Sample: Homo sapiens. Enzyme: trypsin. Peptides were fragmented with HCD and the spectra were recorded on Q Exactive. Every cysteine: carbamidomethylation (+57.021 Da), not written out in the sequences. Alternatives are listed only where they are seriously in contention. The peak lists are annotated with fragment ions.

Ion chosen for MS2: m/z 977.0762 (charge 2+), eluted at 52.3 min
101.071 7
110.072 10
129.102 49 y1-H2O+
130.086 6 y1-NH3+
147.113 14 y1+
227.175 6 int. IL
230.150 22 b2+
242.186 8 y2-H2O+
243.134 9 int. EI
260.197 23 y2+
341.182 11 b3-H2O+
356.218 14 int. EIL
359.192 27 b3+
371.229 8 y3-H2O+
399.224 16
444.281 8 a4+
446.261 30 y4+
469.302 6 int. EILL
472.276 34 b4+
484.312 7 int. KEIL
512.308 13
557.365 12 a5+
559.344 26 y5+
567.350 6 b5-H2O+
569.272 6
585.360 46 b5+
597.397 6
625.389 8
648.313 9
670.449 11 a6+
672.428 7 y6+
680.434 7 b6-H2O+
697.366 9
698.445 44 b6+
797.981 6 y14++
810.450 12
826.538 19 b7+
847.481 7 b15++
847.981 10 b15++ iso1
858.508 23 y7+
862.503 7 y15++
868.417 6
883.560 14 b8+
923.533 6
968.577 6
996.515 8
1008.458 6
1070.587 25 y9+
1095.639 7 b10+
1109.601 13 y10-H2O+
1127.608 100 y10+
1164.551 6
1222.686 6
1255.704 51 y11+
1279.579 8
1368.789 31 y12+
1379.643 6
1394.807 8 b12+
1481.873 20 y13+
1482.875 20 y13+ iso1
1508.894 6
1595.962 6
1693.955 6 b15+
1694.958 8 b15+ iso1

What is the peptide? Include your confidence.
TKEILLKGPDWILGEIK (0.99)